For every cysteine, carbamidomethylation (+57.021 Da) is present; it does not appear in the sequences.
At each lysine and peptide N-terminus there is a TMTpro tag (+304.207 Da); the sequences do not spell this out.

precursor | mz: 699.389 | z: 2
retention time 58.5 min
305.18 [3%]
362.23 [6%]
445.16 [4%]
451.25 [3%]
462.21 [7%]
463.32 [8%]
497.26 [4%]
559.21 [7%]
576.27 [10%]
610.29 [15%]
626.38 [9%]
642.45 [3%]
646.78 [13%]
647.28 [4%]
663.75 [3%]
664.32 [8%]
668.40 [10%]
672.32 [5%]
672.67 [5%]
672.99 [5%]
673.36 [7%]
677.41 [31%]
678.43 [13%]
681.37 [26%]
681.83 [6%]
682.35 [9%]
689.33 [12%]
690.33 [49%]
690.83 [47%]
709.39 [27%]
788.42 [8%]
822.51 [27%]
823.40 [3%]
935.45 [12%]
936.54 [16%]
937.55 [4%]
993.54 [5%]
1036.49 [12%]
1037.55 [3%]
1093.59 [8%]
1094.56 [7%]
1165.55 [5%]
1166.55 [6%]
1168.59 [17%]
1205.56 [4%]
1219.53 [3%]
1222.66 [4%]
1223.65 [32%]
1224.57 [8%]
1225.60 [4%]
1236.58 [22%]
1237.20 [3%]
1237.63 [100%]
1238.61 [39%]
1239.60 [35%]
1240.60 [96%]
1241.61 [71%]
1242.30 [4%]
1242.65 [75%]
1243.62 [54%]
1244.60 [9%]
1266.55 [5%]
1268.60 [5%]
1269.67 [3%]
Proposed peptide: GTFVINGTER
Confidence: 0.99
Also possible: none in contention
Mods: only the fixed ones | Intensity explained: 29% | Bonds covered: 9 of 9 | From protein: DNA-directed RNA polymerase subunit beta (rpoB, A0A291QE99) | Protein positions: 152-161 | Organism: Streptomyces formicae | Neutral mass: 1396.763 Da
Interpreted peaks:
690.33 p-H2O^2
1223.65 b9
709.39 b4
822.51 b5
681.37 a4
936.54 b6
610.29 b3
1036.49 y9
935.45 y8
689.33 y6
576.27 y5
463.32 b2
788.42 y7
1224.57 b9 13C
1094.56 b8
462.21 y4
559.21 y5-NH3
362.23 b1
993.54 b7
672.32 y6-NH3
1205.56 b9-H2O
937.55 b6 13C
823.40 b5 13C
1037.55 y9 13C

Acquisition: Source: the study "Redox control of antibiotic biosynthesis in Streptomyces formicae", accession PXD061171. The sample is from Streptomyces formicae. Sample conditions: material: whole-cell biomass; medium: SFM agar; time: 5 days growth. Digestion protease: trypsin. Setup: Orbitrap Eclipse, CID. The fragment scans are low resolution (about ±0.5 m/z).